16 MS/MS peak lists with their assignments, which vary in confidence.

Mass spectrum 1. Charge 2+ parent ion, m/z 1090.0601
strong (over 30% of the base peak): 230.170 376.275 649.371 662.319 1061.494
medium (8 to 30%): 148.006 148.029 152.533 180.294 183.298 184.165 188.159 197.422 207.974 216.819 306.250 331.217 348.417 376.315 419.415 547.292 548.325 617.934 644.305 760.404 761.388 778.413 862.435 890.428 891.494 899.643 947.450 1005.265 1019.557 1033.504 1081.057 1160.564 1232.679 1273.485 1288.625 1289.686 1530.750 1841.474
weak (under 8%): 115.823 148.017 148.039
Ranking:
1. [+229.1629]-TSEDVEGNVQLETGDK[+229.1629] 99%
Monoisotopic mass: 2178.1058 Da
Bonds covered: 13 of 15
From protein: Cold shock domain-containing protein E1 (Csde1, Q91W50)
Protein positions: 142-157
Organism: Mus musculus
Identified fragments: intact tag at 230.170 | b1 at 331.217 | y1 at 376.275 | b3 at 547.292 | y3 at 548.325 | b4-18 at 644.305 | y4 at 649.371 | b4 at 662.319 | y5-18 at 760.404 | b5 at 761.388 | y5 at 778.413 | a6 at 862.435 | b6 at 890.428 | y6 at 891.494 | b7 at 947.450 | y7 at 1019.557 | a8 at 1033.504 | b8 at 1061.494 | prec-18(2+) at 1081.057 | b9 at 1160.564 | y9 at 1232.679 | b10 at 1288.625 | y10 at 1289.686 | b12 at 1530.750

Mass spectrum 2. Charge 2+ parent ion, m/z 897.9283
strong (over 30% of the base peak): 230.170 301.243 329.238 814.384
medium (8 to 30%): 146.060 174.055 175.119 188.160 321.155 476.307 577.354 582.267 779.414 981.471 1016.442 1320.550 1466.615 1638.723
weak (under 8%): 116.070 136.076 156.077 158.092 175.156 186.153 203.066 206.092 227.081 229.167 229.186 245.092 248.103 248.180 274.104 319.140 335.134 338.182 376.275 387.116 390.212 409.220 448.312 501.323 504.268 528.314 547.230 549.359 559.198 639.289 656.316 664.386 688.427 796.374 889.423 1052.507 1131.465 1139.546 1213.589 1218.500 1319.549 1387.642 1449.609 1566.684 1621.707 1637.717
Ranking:
1. [+229.1629]-VFTSDSDASGW[+3.9949]AYR 90%
Monoisotopic mass: 1793.8423 Da
Bonds covered: 11 of 13
From protein: Zinc finger CCCH type containing 7B (Zc3h7b, F8VPP8)
Protein positions: 871-884
Organism: Mus musculus
Identified fragments: imm Y at 136.076 | y1-17 at 158.092 | y1 at 175.119 | SD internal at 203.066 | intact tag at 230.170 | GW[+3.9949] internal at 248.103 | SDA internal at 274.104 | a1 at 301.243 | GW[+3.9949]A internal at 319.140 | y2-17 at 321.155 | b1 at 329.238 | SGW[+3.9949] internal at 335.134 | y2 at 338.182 | y3 at 409.220 | a2 at 448.312 | b2 at 476.307 | a3 at 549.359 | b3 at 577.354 | y4-17 at 582.267 | y5-17 at 639.289 | y5 at 656.316 | b4 at 664.386 | b5 at 779.414 | y7-18 at 796.374 | y7 at 814.384 | b7 at 981.471 | y9 at 1016.442 | b8 at 1052.507 | y10 at 1131.465 | b9 at 1139.546 | y11 at 1218.500 | y12 at 1319.549 | y13 at 1466.615

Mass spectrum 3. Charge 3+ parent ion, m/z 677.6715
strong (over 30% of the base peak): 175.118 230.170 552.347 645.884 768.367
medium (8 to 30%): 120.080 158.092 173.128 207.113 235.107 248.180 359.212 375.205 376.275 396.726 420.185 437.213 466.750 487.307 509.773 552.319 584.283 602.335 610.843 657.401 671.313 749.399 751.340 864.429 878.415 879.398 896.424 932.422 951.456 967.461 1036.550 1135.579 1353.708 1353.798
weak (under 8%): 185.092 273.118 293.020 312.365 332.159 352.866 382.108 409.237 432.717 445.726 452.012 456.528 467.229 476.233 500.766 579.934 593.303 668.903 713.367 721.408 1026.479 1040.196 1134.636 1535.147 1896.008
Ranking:
1. EK[+229.1629]DFDSLAQPSFFDR 98%
Monoisotopic mass: 2029.9948 Da
Bonds covered: 12 of 14
From protein: Collagen alpha-2(VI) chain (Col6a2, Q02788)
Protein positions: 1014-1028
Organism: Mus musculus
Identified fragments: imm F at 120.080 | y1-17 at 158.092 | y1 at 175.118 | PS internal at 185.092 | SF-28 internal at 207.113 | intact tag at 230.170 | SF internal at 235.107 | y2-17 at 273.118 | PSF internal at 332.159 | b4(2+) at 375.205 | y3-17 at 420.185 | b5(2+) at 432.717 | y3 at 437.213 | b6-18(2+) at 467.229 | b6(2+) at 476.233 | b2 at 487.307 | y4 at 584.283 | b3 at 602.335 | y5 at 671.313 | a4 at 721.408 | b4 at 749.399 | y6-17 at 751.340 | y6 at 768.367 | b5 at 864.429 | y7-18 at 878.415 | y7-17 at 879.398 | y7 at 896.424 | b6 at 951.456 | y8 at 967.461 | b8 at 1135.579

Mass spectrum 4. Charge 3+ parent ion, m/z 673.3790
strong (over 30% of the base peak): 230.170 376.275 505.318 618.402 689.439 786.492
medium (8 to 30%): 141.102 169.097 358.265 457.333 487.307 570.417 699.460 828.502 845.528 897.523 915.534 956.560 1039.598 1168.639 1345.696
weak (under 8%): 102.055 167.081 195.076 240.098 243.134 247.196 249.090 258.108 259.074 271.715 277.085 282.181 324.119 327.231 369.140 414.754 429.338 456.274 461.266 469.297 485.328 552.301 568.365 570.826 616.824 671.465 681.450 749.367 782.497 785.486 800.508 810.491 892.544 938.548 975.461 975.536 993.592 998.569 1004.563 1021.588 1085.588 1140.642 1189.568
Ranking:
1. K[+229.1629]VIEEQM[+15.9949]EPALEK[+229.1629] 90%
2. [+229.1629]-KVIEEQM[+15.9949]EPALEK[+229.1629] 10%
Localization is not certain.
Monoisotopic mass: 2017.1171 Da
Bonds covered: 11 of 12
From protein: Leucine-rich PPR motif-containing protein, mitochondrial (Lrpprc, Q6PB66)
Protein positions: 1222-1234
Organism: Mus musculus
Identified fragments, taking the likeliest candidate: imm E at 102.055 | PA-28 internal at 141.102 | PA internal at 169.097 | intact tag at 230.170 | EQ-18 internal at 240.098 | IE internal at 243.134 | M[+15.9949]E-28 internal at 249.090 | EQ internal at 258.108 | M[+15.9949]E-18 internal at 259.074 | M[+15.9949]E internal at 277.085 | PAL internal at 282.181 | y1-18 at 358.265 | y1 at 376.275 | b5(2+) at 414.754 | a2 at 429.338 | b2 at 457.333 | y2-18 at 487.307 | y2 at 505.318 | b7(2+) at 552.301 | b3 at 570.417 | b8(2+) at 616.824 | y3 at 618.402 | a4 at 671.465 | b4-18 at 681.450 | y4 at 689.439 | b4 at 699.460 | y5 at 786.492 | a5 at 800.508 | b5-18 at 810.491 | b5 at 828.502 | y6-18 at 897.523 | y6 at 915.534 | b6-18 at 938.548 | b6 at 956.560 | y7-64 at 998.569 | b7-64 at 1039.598 | b7-18 at 1085.588 | b8-64 at 1168.639

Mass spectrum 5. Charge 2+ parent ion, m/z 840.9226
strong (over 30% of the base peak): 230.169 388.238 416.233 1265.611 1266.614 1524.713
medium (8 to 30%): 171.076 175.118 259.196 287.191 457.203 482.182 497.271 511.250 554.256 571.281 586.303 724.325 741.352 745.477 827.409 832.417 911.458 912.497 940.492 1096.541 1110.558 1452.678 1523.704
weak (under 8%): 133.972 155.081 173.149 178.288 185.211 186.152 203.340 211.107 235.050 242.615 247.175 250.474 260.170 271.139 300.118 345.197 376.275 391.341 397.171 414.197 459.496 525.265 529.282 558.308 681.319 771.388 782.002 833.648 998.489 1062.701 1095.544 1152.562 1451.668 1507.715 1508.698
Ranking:
1. [+229.1629]-GEP[+15.9949]GPSGLP[+15.9949]GPP[+15.9949]GER 75%
2. anything else 25%
Identified fragments: GP internal at 155.081 | P[+15.9949]G internal at 171.076 | y1 at 175.118 | PP[+15.9949] internal at 211.107 | intact tag at 230.169 | a1 at 259.196 | b1 at 287.191 | EP[+15.9949]G internal at 300.118 | a2 at 388.238 | EP[+15.9949]GP internal at 397.171 | b2 at 416.233 | y4-17 at 457.203 | P[+15.9949]GPSGL internal at 525.265 | b3 at 529.282 | y5-17 at 554.256 | a4 at 558.308 | y5 at 571.281 | b4 at 586.303 | y7-17 at 724.325 | y7 at 741.352 | b7 at 827.409 | y9 at 911.458 | a8 at 912.497 | b8 at 940.492 | y10 at 998.489 | y11 at 1095.544 | b10 at 1110.558 | y12 at 1152.562 | y13 at 1265.611

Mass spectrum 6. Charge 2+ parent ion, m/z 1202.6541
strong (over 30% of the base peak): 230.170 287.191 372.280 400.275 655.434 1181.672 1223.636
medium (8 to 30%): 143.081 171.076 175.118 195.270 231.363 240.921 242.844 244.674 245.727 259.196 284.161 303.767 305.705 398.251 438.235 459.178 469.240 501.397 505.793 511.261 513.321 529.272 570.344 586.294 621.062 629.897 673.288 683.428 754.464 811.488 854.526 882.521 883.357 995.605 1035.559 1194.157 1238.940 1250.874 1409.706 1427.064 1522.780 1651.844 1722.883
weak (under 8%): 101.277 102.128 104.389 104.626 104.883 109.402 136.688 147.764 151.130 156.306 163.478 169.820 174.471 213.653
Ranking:
1. [+229.1629]-GLP[+15.9949]GIAGALGEP[+15.9949]GPLGISGP[+15.9949]P[+15.9949]GAR 70%
2. anything else 30%
Identified fragments: P[+15.9949]G-28 internal at 143.081 | P[+15.9949]G internal at 171.076 | y1 at 175.118 | intact tag at 230.170 | a1 at 259.196 | LP[+15.9949]G internal at 284.161 | b1 at 287.191 | a2 at 372.280 | b2 at 400.275 | P[+15.9949]GPLG internal at 438.235 | b3 at 513.321 | y5 at 529.272 | b4 at 570.344 | y6 at 586.294 | a5 at 655.434 | b5 at 683.428 | b6 at 754.464 | b7 at 811.488 | a8 at 854.526 | b8 at 882.521 | b9 at 995.605 | y11-18 at 1035.559 | b11 at 1181.672 | y13 at 1223.636 | y15 at 1409.706 | y16 at 1522.780

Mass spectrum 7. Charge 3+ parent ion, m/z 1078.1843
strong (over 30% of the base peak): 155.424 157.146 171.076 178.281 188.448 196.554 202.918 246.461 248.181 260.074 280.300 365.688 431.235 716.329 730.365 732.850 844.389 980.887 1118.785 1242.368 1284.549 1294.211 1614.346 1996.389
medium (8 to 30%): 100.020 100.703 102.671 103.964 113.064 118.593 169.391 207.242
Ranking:
1. [+229.1629]-GDRGDP[+15.9949]GPAGLP[+15.9949]GSQGAP[+15.9949]GTP[+15.9949]GPVGAP[+15.9949]GDAGQR 25%
2. anything else 75%
Identified fragments: b5(2+) at 365.688 | y4 at 431.235 | y7 at 716.329 | b5 at 730.365 | y9 at 844.389

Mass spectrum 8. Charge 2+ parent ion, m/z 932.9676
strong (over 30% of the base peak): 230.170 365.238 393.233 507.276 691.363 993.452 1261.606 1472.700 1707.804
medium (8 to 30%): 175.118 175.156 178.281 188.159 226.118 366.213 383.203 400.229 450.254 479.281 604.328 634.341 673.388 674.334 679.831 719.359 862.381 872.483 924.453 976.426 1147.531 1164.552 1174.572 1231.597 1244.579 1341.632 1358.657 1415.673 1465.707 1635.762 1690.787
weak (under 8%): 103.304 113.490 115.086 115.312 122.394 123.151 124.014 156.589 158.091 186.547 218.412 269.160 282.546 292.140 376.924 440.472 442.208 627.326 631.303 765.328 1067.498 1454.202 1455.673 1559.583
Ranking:
1. [+229.1629]-YGGPPPGW[+3.9949]EGPHPQR 85%
2. anything else 15%
Monoisotopic mass: 1863.9219 Da
Bonds covered: 10 of 14
From protein: RNA-binding protein 47 (Rbm47, Q91WT8)
Protein positions: 55-69
Organism: Mus musculus
Identified fragments: y1-17 at 158.091 | y1 at 175.118 | PQ internal at 226.118 | intact tag at 230.170 | GPH internal at 292.140 | a1 at 365.238 | y3-17 at 383.203 | b1 at 393.233 | y3 at 400.229 | PPGW[+3.9949] internal at 442.208 | b2 at 450.254 | a3 at 479.281 | b3 at 507.276 | b4 at 604.328 | y11(2+) at 631.303 | y5 at 634.341 | y6-17 at 674.334 | y12(2+) at 679.831 | y6 at 691.363 | prec-17(2+) at 924.453 | y8-17 at 993.452 | y9 at 1067.498 | y10-17 at 1147.531 | y10 at 1164.552 | b9 at 1174.572 | b10 at 1231.597 | y11-17 at 1244.579 | y11 at 1261.606 | y12-17 at 1341.632 | y12 at 1358.657 | y13 at 1415.673 | y14-17 at 1455.673 | b12 at 1465.707 | y14 at 1472.700

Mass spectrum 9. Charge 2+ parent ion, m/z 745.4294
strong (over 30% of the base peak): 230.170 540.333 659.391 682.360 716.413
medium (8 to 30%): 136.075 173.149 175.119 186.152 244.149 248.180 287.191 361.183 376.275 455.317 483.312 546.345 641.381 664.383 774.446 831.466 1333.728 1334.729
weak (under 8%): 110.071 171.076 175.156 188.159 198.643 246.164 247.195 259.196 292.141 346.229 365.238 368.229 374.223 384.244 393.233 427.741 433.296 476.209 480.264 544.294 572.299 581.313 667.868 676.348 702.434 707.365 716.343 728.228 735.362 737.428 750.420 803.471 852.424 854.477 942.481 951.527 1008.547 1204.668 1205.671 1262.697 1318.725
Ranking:
1. [+229.1629]-GPVGPHGP[+15.9949]P[+15.9949]GK[+229.1629] 90%
Monoisotopic mass: 1488.8455 Da
Bonds covered: 9 of 10
From protein: Collagen alpha-1(III) chain (Col3a1, P08121)
Protein positions: 1139-1149
Organism: Mus musculus
Identified fragments: imm H at 110.071 | intact tag at 230.170 | a1 at 259.196 | b1 at 287.191 | GPH internal at 292.141 | y1 at 376.275 | b2 at 384.244 | y2 at 433.296 | a3 at 455.317 | b3 at 483.312 | b4 at 540.333 | y3 at 546.345 | y4-18 at 641.381 | y4 at 659.391 | y5 at 716.413 | b6 at 774.446 | a7 at 803.471 | b7 at 831.466

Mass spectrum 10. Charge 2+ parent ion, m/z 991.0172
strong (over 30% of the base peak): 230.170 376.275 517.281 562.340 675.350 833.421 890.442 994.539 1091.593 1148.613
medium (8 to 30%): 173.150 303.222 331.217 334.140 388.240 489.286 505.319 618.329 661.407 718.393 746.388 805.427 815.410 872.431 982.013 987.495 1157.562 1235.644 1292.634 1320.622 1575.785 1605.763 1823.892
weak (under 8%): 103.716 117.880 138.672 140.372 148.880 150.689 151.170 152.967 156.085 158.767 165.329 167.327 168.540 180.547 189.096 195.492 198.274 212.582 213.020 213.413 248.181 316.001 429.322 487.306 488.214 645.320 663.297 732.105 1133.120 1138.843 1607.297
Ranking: unassigned

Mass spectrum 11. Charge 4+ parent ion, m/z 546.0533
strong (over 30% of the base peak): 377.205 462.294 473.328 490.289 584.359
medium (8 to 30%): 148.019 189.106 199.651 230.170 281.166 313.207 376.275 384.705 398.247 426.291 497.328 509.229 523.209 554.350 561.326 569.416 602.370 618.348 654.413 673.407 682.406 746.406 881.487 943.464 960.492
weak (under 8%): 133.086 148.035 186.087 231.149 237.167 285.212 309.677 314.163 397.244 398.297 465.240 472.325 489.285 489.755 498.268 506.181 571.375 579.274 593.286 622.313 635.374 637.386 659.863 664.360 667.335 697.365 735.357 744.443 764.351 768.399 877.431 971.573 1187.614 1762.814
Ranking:
1. [+229.1629]-M[+15.9949]IAGQVLDINLAAEPK[+229.1629] and an aluminium ion in place of three protons (+23.958 Da), position not fixed by the fragments 90%
From protein: Heterogeneous nuclear ribonucleoproteins C1/C2 (Hnrnpc, Q9Z204)
Protein positions: 74-89
Organism: Mus musculus
Identified fragments: GQ internal at 186.087 | intact tag at 230.170 | y2(2+) at 237.167 | y1 at 376.275 | b1 at 377.205 | y5(2+) at 384.705 | b2-64 at 426.291 | a2 at 462.294 | y2 at 473.328 | y7-17(2+) at 489.755 | b2 at 490.289 | b3-64 at 497.328 | y7(2+) at 498.268 | b4-64 at 554.350 | b3 at 561.326 | b4 at 618.348 | y10-18(2+) at 659.863 | b5-64 at 682.406 | y4 at 697.365 | b5 at 746.406 | y5 at 768.399 | y6 at 881.487

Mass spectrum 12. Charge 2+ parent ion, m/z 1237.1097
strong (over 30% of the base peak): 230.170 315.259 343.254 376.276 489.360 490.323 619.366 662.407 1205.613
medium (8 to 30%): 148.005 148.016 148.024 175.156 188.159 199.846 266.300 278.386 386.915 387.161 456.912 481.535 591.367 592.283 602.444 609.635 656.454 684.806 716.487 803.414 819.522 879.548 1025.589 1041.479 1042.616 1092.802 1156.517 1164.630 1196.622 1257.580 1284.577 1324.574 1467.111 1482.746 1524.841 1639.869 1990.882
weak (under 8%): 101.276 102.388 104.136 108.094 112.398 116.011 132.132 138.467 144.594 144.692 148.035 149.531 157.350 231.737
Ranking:
1. [+229.1629]-LFEC[+47.9847]DRDQM[+15.9949]YYNLLK[+229.1629] 85%
2. anything else 15%
Monoisotopic mass: 2472.2071 Da
Bonds covered: 12 of 14
From protein: Leucine-rich PPR motif-containing protein, mitochondrial (Lrpprc, Q6PB66)
Protein positions: 948-962
Organism: Mus musculus
Identified fragments: intact tag at 230.170 | a1 at 315.259 | b1 at 343.254 | y1 at 376.276 | DRD internal at 387.161 | y2 at 489.360 | b2 at 490.323 | a3 at 591.367 | y3 at 602.444 | b3 at 619.366 | y4 at 716.487 | y5 at 879.548 | y6-17 at 1025.589 | b6 at 1041.479 | y6 at 1042.616 | b7 at 1156.517 | b8 at 1284.577 | y10-64 at 1524.841 | y11-64 at 1639.869

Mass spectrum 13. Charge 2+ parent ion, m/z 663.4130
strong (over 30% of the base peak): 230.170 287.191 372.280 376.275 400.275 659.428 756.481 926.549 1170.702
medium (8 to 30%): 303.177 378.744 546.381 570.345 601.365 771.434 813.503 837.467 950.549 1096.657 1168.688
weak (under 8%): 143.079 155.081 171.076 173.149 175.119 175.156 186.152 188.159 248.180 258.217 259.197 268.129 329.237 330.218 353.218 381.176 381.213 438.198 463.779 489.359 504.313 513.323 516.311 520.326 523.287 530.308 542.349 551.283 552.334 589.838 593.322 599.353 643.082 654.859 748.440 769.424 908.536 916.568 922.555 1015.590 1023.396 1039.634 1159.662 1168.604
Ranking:
1. [+229.1629]-GLP[+15.9949]GPP[+15.9949]GIK[+229.1629] 75%
2. anything else 25%
Identified fragments: GP internal at 155.081 | P[+15.9949]G internal at 171.076 | intact tag at 230.170 | a1 at 259.197 | P[+15.9949]GP internal at 268.129 | b1 at 287.191 | y4(2+) at 330.218 | a2 at 372.280 | y1 at 376.275 | y5(2+) at 378.744 | P[+15.9949]GPP[+15.9949] internal at 381.176 | LP[+15.9949]GP internal at 381.213 | b2 at 400.275 | P[+15.9949]GPP[+15.9949]G internal at 438.198 | y7(2+) at 463.779 | y2 at 489.359 | b3 at 513.323 | a4 at 542.349 | y3 at 546.381 | P[+15.9949]GPP[+15.9949]GI internal at 551.283 | b4-18 at 552.334 | b4 at 570.345 | y4 at 659.428 | y5 at 756.481 | y6 at 813.503 | b7 at 837.467 | a8 at 922.555 | y7 at 926.549 | b8 at 950.549 | y8 at 1039.634

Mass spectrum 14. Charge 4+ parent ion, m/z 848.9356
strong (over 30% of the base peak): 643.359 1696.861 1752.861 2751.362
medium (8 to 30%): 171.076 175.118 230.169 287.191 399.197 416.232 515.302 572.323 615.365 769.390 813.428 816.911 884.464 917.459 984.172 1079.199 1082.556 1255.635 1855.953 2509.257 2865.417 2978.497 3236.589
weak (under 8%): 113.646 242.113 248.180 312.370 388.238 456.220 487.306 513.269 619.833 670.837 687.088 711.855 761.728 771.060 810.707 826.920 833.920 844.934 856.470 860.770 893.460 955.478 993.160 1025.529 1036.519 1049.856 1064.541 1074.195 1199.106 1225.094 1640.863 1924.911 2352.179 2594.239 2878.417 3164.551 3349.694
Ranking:
1. [+229.1629]-GEVGAP[+15.9949]GAP[+15.9949]GGK[+229.1629]GDSGAP[+15.9949]GERGPP[+15.9949]GTAGIP[+15.9949]GAR 70%
2. anything else 30%
Identified fragments: P[+15.9949]G internal at 171.076 | y1 at 175.118 | intact tag at 230.169 | GAP[+15.9949] internal at 242.113 | b1 at 287.191 | a2 at 388.238 | y4-17 at 399.197 | b2 at 416.232 | P[+15.9949]GER internal at 456.220 | a3 at 487.306 | y11(2+) at 513.269 | b3 at 515.302 | b4 at 572.323 | a5 at 615.365 | y13(2+) at 619.833 | b5 at 643.359 | y16(2+) at 769.390 | b21(3+) at 771.060 | b7 at 813.428 | a8 at 856.470 | y26(3+) at 860.770 | b8 at 884.464 | y28(3+) at 917.459 | b28(3+) at 955.478 | y11 at 1025.529 | b10-18 at 1036.519 | b31(3+) at 1049.856 | y12-18 at 1064.541 | y12 at 1082.556 | b14 at 1640.863 | prec(2+) at 1696.861 | y19 at 1752.861 | b17 at 1855.953 | y21 at 1924.911 | y25 at 2509.257 | y30 at 2878.417

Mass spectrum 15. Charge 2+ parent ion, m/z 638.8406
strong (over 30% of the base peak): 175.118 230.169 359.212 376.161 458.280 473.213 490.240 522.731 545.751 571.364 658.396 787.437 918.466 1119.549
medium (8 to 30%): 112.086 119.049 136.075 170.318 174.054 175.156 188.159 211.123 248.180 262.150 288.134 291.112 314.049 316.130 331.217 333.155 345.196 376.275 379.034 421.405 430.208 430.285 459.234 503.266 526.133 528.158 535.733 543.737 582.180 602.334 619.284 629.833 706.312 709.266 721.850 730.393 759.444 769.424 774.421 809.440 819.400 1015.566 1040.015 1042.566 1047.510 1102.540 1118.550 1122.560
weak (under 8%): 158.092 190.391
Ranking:
1. [+229.1629]-EVLSEPW[+31.9898]R 90%
Monoisotopic mass: 1275.6662 Da
Bonds covered: 6 of 7
From protein: Carnitine O-palmitoyltransferase 1, liver isoform (Cpt1a, P97742)
Protein positions: 676-683
Organism: Mus musculus
Identified fragments: imm R-17 at 112.086 | y1-17 at 158.092 | y1 at 175.118 | intact tag at 230.169 | PW[+31.9898]-28 internal at 288.134 | PW[+31.9898] internal at 316.130 | a1 at 331.217 | b1 at 359.212 | y2-17 at 376.161 | a2 at 430.285 | b2 at 458.280 | y3-17 at 473.213 | y3 at 490.240 | b3 at 571.364 | y4 at 619.284 | prec-18(2+) at 629.833 | b4 at 658.396 | y5 at 706.312 | a5 at 759.444 | b5-18 at 769.424 | b5 at 787.437 | y6 at 819.400 | y7 at 918.466

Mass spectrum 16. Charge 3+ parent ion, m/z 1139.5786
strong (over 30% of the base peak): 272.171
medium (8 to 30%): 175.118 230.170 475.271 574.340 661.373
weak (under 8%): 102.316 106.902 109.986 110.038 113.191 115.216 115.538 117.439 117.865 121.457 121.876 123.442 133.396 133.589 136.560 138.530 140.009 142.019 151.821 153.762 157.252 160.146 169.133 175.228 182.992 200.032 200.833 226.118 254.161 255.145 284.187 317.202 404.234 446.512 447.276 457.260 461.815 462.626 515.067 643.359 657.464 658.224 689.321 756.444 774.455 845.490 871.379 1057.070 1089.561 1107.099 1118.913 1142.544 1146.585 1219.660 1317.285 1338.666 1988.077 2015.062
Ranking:
1. [+229.1629]-SSAVSLAENGVM[+15.9949]AEEK[+229.1629]PVPQLN[+0.9840]GSTGDPR as its M+1 isotope 70%
2. [+229.1629]-SSAVSLAEN[+0.9840]GVM[+15.9949]AEEK[+229.1629]PVPQLNGSTGDPR as its M+1 isotope 15%
3. anything else 15%
From protein: Constitutive coactivator of PPAR-gamma-like protein 1 (FAM120A, Q6A0A9)
Protein positions: 1038-1066
Organism: Mus musculus
Identified fragments, taking the likeliest candidate: y1 at 175.118 | PQ internal at 226.118 | intact tag at 230.170 | y2-18 at 254.161 | y2-17 at 255.145 | y2 at 272.171 | b1 at 317.202 | b2 at 404.234 | a3 at 447.276 | b3-18 at 457.260 | b3 at 475.271 | b4 at 574.340 | b5-18 at 643.359 | b5 at 661.373 | y7 at 689.321 | b6-18 at 756.444 | b6 at 774.455 | b7 at 845.490 | y11 at 1142.544 | y13 at 1338.666

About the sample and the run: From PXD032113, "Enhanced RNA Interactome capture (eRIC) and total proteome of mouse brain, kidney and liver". Biological source: Mus musculus. Ex vivo enhanced RNA interactome capture (eRIC) was used to define the RNA-bound proteomes of mouse brain, kidney and liver, comparing UV-crosslinked organ cryosections with non-crosslinked controls and with the total proteome input. Digestion of the proteins employed trypsin. Spectra from Orbitrap Fusion Lumos.